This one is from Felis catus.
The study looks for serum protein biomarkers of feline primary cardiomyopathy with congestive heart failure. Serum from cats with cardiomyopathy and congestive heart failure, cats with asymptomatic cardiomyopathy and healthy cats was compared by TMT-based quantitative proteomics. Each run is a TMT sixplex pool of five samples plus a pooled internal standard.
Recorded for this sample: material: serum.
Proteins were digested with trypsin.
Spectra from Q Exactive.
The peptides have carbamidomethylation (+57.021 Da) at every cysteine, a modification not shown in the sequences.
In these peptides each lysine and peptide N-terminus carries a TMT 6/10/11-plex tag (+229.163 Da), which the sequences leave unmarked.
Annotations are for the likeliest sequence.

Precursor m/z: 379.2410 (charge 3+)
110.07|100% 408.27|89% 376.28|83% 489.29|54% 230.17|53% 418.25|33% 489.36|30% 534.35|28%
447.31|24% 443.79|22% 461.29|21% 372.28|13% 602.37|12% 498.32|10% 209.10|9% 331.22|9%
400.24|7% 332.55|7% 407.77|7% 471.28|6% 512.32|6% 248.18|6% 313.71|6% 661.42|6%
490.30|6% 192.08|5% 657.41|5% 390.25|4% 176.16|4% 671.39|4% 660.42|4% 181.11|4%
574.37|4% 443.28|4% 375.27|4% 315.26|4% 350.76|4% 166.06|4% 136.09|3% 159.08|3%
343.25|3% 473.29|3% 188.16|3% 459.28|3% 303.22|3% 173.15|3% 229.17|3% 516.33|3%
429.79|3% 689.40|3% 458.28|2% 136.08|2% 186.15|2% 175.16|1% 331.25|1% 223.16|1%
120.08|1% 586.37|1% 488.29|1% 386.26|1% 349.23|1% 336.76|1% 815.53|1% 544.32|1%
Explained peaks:
230.17	whole tag
303.22	a1
331.22	b1
376.28	y1
390.25	a2
400.24	b2-H2O
418.25	b2
447.31	y2
461.29	a3
471.28	b3-H2O
489.29	b3
516.33	y3-H2O
534.35	y3
602.37	b4
671.39	b5-H2O
689.40	b5
Leading candidate: TSALSAK (prob. 99%)
Mods: only the fixed ones; Molecular formula: C44[13C]8H92N10[15N]2O15; Explained intensity: 46%; Bond coverage: 6 of 6; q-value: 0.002; Measured neutral mass: 1134.701 Da